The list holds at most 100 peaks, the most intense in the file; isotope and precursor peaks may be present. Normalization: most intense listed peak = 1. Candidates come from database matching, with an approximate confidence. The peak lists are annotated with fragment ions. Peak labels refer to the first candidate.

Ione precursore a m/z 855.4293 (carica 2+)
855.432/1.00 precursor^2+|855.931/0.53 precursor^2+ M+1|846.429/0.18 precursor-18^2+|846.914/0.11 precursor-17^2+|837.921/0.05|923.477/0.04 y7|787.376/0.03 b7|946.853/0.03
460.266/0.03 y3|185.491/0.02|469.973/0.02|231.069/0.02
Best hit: ELKETADKYGDERR (confidence 60%)

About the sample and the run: In terms of species, the sample is from Acididesulfobacillus acetoxydans. Acididesulfobacillus acetoxydans, an acidophilic sulfate reducer, was grown with nitrate or sulfate as electron acceptor to find enzymes of dissimilatory nitrate reduction to ammonium. Comparative proteomics of four biological replicates per condition was performed. Sample details: strain: DSM 29876; material: cells; medium: anoxic basal medium with glycerol and yeast extract; time: mid-exponential phase; treatment: nitrate as electron acceptor (20 mM nitrate). The digestion used trypsin. Data were collected with HCD fragmentation on Orbitrap Exploris 480.